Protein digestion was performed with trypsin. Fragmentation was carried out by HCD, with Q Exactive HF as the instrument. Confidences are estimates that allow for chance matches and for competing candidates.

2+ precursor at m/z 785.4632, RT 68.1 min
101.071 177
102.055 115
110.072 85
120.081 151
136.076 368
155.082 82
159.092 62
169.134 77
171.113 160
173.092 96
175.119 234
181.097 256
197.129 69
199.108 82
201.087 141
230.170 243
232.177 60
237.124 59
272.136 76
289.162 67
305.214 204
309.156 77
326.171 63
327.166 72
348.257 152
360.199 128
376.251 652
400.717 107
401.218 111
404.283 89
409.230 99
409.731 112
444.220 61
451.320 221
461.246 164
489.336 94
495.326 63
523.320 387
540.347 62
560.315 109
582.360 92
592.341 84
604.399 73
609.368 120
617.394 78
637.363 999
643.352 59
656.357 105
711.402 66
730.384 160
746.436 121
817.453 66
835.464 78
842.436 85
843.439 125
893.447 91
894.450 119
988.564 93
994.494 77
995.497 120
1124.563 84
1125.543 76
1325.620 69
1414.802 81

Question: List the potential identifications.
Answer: [+304.2071]-ALQELEMK[+304.2071]
Certainty: almost certain
Alternative assignments: none close

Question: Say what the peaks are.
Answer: 376.251 is b1 | 451.320 is y1 | 305.214 is intact tag | 101.071 is immonium Q | 348.257 is a1 | 746.436 is b4 | 102.055 is immonium E | 489.336 is b2 | 988.564 is b6 | 582.360 is y2 | 617.394 is b3 | 711.402 is y3
Further peaks fit a co-eluting peptide: [+304.2071]-AFNPTQAEETYSM[+15.9949]VTANR, 3+, precursor 784.05. Ions: 175.119 is y1 | 289.162 is y2 | 360.199 is y3 | 461.246 is y4 | 523.320 is b2 | 560.315 is y5 | 637.363 is b3 | 835.464 is b5